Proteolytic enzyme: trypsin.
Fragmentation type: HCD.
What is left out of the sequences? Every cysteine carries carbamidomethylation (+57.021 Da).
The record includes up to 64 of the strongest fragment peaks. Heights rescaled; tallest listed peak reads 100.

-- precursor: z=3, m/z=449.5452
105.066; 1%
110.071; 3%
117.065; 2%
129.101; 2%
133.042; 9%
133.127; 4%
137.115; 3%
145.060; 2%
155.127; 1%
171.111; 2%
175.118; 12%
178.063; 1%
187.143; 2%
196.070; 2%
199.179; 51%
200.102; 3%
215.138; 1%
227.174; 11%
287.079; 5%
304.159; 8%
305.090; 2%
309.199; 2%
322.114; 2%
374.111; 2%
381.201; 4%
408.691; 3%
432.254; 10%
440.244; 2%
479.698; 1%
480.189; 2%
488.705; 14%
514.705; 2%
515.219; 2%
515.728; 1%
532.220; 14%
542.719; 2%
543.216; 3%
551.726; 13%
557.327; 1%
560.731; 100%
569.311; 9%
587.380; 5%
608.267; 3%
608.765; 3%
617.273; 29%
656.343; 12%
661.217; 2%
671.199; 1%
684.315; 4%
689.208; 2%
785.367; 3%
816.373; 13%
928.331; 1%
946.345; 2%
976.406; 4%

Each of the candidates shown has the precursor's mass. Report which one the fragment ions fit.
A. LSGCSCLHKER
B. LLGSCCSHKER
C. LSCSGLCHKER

Choose B, LLGSCCSHKER. For the b and y ions, the match counts are 5 for A, 13 for B and 5 for C.

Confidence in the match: 0.99
Ions assigned: 110.07 = imm. H, 117.07 = int. GS-28, 133.04 = imm. C(cam), 145.06 = int. GS, 171.11 = int. LG, 175.12 = y1, 199.18 = a2, 227.17 = b2, 287.08 = int. GSC-18, 304.16 = y2, 305.09 = int. GSC, 408.69 = y6^2, 432.25 = y3, 479.70 = y7-18^2, 480.19 = y7-17^2, 488.71 = y7^2, 532.22 = y8^2, 551.73 = y9-18^2, 560.73 = y9^2, 569.31 = y4, 608.27 = y10-18^2, 608.77 = y10-17^2, 617.27 = y10^2, 656.34 = y5, 816.37 = y6, 976.41 = y7